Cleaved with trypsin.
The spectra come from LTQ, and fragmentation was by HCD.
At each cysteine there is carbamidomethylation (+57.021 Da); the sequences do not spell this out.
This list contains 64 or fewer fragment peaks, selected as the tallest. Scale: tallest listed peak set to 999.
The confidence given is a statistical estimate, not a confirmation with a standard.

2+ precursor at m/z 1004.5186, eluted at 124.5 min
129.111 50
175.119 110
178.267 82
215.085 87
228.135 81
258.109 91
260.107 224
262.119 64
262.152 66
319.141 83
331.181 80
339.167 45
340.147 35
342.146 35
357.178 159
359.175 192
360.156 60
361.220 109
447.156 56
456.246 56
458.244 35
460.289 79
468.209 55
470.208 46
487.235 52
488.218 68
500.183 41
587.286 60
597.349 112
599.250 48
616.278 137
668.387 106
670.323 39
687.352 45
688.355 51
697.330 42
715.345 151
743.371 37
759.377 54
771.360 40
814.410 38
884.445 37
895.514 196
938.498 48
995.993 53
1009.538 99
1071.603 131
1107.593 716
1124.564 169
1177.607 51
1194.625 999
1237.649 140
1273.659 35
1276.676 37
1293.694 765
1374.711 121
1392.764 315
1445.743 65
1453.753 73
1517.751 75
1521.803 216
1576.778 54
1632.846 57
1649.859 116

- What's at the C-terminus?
  R = arginine.

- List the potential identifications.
  GAMVQEVVSPDNIAHVVSR
Probability correct: 0.99

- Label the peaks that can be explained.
  - y11, 1194.625
- y12, 1293.694
- y10, 1107.593
- y13, 1392.764
- b3, 260.107
- y14, 1521.803
- y8, 895.514
- b4, 359.175
- internal VQE, 357.178
- b7, 715.345
- b6, 616.278
- y15, 1649.859
- y5, 597.349
- y1, 175.119
- y3, 361.220
- y6, 668.387
- internal QE, 258.109
- internal VQ, 228.135
- a4, 331.181
- y4, 460.289
- internal MVQE, 488.218
- y2, 262.152
- y15-17, 1632.846
- internal VQEV, 456.246
- b5, 487.235
- y11-17, 1177.607
- b6-17, 599.250
- b5-17, 470.208
- a7, 687.352
- internal VQE-18, 339.167
- b7-18, 697.330
- b8, 814.410
- y12-17, 1276.676